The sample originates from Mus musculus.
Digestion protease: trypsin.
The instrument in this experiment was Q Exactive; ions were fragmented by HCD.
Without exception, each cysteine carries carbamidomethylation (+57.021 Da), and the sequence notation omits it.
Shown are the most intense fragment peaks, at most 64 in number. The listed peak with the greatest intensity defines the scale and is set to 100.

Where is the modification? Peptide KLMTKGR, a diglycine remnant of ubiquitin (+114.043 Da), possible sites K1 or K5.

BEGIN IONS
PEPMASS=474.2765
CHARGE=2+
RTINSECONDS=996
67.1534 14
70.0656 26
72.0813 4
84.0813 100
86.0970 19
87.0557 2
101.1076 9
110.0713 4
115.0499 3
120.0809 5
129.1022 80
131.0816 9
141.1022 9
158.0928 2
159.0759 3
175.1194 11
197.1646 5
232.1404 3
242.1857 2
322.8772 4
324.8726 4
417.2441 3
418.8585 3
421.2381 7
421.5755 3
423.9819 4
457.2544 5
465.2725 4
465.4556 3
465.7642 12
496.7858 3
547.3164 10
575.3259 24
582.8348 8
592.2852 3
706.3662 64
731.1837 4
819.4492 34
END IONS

KLMTK(+114.04)GR, with K5 as the site. Evidence: y4 at 575.3259, y5 at 706.3662 and y6 at 819.4492. Fits K5. Does not fit K1.

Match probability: 99%
Explained peaks: K-NH3 immonium (84.0813), L/I immonium (86.0970), a1 (101.1076), y1-NH3 (158.0928), y1 (175.1194), y2 (232.1404), b2 (242.1857), parent-H2O++ (465.2725), parent-NH3++ (465.7642), y4 (575.3259), y5 (706.3662), y6 (819.4492)